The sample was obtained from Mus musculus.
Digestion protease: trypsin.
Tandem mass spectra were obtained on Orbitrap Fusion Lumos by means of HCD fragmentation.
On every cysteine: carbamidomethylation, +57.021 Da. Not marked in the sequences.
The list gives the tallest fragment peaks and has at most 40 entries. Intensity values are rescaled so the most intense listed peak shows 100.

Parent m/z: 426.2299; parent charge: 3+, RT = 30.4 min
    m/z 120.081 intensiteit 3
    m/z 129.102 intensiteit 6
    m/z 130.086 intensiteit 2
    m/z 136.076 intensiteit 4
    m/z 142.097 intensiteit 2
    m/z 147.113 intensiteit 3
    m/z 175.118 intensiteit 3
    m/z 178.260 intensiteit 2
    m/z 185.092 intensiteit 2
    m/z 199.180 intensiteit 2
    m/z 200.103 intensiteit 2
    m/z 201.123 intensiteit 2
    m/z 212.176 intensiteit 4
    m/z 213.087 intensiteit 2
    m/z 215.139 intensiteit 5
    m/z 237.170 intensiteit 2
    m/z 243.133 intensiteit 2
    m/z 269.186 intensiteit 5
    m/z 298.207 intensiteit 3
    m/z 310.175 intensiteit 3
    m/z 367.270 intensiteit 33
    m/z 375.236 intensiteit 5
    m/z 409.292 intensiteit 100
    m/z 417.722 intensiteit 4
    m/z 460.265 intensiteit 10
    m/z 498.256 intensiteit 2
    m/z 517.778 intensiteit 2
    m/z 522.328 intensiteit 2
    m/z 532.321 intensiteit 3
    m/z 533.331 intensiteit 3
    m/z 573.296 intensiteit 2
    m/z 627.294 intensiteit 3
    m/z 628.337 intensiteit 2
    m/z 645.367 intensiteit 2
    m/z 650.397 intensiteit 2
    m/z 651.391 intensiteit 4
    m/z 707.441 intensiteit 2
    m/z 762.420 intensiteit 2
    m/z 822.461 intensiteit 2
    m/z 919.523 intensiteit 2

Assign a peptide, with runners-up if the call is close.
LEDPDGKVLYK [secure]

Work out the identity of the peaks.
- y8²⁺, 460.265
- y1-H2O, 129.102
- a2, 215.139
- Imm-Y, 136.076
- y1, 147.113
- y2, 310.175
- b2, 243.133
- y6, 707.441
- y8, 919.523
- y10-H2O²⁺, 573.296
- y4, 522.328
- y1-NH3, 130.086
- y9²⁺, 517.778